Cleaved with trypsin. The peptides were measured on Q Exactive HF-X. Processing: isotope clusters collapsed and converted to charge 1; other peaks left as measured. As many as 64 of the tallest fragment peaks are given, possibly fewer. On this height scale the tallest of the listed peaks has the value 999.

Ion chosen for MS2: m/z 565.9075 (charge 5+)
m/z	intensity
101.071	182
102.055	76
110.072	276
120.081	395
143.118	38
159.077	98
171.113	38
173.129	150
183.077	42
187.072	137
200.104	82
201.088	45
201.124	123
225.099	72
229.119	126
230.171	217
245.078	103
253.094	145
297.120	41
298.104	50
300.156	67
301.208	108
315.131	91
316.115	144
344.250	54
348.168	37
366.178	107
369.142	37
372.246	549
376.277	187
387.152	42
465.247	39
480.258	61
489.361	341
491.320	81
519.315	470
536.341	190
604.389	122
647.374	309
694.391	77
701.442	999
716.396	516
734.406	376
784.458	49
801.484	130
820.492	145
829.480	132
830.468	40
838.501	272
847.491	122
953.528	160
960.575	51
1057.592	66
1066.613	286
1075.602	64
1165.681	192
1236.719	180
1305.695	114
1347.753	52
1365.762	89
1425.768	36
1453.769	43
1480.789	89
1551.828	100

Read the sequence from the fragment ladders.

Precursor m/z 565.9075 at 5+ works out to 2824.501 Da neutral mass.

y ions: C-terminus first, starting mass water plus a proton (19.018):
y1 376.277: +357.259 = K(+229.16)
y2 489.361: +113.084 = L/I
y3 604.389: +115.028 = D
y4 701.442: +97.053 = P
y5 838.501: +137.059 = H
y6 953.528: +115.027 = D
y7 1066.613: +113.085 = L/I
y8 1165.681: +99.068 = V
y9 1236.719: +71.038 = A
y10 1365.762: +129.043 = E
y11 1480.789: +115.027 = D
y12 1551.828: +71.039 = A
Going from the last y ion to the whole peptide (MH+): 1273.68 = a stretch that the mass alone does not identify

Series: b; read from: N-terminus; start: a proton (1.007):
b1 301.208: +300.201 = A with the terminal +229.16
b2 372.246: +71.038 = A
b3 519.315: +147.069 = F
b4 647.374: +128.059 = Q
b5 734.406: +87.032 = S
b6 847.491: +113.085 = L/I
b7 960.575: +113.084 = L/I
b8 1075.602: +115.027 = D

The complement of y 1551.828 lies 199.09 from b 1075.602: a gap that fits A + Q (order open)

What the steps support is [TMT6plex]-AAFQSLLD[gap 199.09]ADEAVLDHPDLK[TMT6plex]; they leave the rest open. L stands for leucine or isoleucine, which have the same mass.

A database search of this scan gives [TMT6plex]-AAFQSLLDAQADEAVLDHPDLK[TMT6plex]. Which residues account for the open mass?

The gap of 199.09 is AQ, calculated 199.096.
Peptide mass: 2824.501 Da (calculated).

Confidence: 99%
Annotated peaks: imm Q = 101.071, imm E = 102.055, imm H = 110.072, imm F = 120.081, internal AV-CO = 143.118, internal DA-CO = 159.077, internal AV = 171.113, internal SL-CO = 173.129, internal EA-H2O = 183.077, internal DA = 187.072, internal AQ = 200.104, internal EA = 201.088, internal SL = 201.124, internal DH-CO = 225.099, internal LD = 229.119, cleaved tag = 230.171, internal DE = 245.078, internal DH = 253.094, internal ADE-H2O = 298.104, internal LDA = 300.156, b1 = 301.208, internal DAQ = 315.131, internal ADE = 316.115, a2 = 344.250, internal LDH = 366.178, b2 = 372.246, y1 = 376.277, internal ADEA = 387.152, internal VLDH = 465.247, y2 = 489.361, a3 = 491.320, b3 = 519.315, y3 = 604.389, b4 = 647.374, y4 = 701.442, b5-H2O = 716.396, b5 = 734.406, y5-H2O = 820.492, b6-H2O = 829.480, b6-NH3 = 830.468, y5 = 838.501, b6 = 847.491, y6 = 953.528, b7 = 960.575, b8-H2O = 1057.592, y7 = 1066.613, b8 = 1075.602, y8 = 1165.681, y9 = 1236.719, y10-H2O = 1347.753, y10 = 1365.762, y11 = 1480.789, y12 = 1551.828